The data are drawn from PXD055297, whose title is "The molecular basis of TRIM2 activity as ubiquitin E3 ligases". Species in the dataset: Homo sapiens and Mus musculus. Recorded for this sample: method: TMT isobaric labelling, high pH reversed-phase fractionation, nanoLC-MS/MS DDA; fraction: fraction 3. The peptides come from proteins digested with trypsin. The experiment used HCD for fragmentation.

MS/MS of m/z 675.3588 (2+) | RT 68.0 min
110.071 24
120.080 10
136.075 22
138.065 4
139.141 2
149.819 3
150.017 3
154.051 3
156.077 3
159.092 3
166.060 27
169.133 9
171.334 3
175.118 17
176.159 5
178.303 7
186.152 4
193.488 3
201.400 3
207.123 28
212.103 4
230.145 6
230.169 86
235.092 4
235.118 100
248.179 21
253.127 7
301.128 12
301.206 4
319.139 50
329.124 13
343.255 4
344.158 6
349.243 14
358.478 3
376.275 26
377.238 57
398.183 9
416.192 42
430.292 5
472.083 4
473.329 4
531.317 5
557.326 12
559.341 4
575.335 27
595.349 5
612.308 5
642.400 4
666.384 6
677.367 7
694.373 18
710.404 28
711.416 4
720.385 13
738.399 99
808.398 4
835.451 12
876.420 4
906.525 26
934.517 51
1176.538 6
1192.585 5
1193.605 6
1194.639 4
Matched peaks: 319.139 = y2+ +HY, 416.192 = y3+ +P, 612.308 = y5+ +PV, 876.420 = y7+ +TY, 377.238 = b1+ +[TMT6plex]-F, 575.335 = b3+ +PT, 738.399 = b4+ +Y, 835.451 = b5+ +P, 934.517 = b6+ +V, 301.128 = y2-H2O+, 398.183 = y3-H2O+, 557.326 = b3-H2O+, 720.385 = b4-H2O+, 349.243 = a1+, 710.404 = a4+, 906.525 = a6+, 207.123 = internal-PH-CO, 235.118 = internal-PH, 110.071 = imm(H), 120.080 = imm(F), 136.075 = imm(Y), 230.169 = whole tag
Candidates:
#1 [TMT6plex]-FPTYPVPHY (confidence 99%)
Modified residues: a TMT 6/10/11-plex tag on the N-terminus; Elemental formula: C65[13C]4H93N12[15N]O15; Error: +0.9 ppm; Bond coverage: 7 of 8; Precursor neutral mass: 1348.703 Da; Residues whose order the peaks leave open: H8-Y9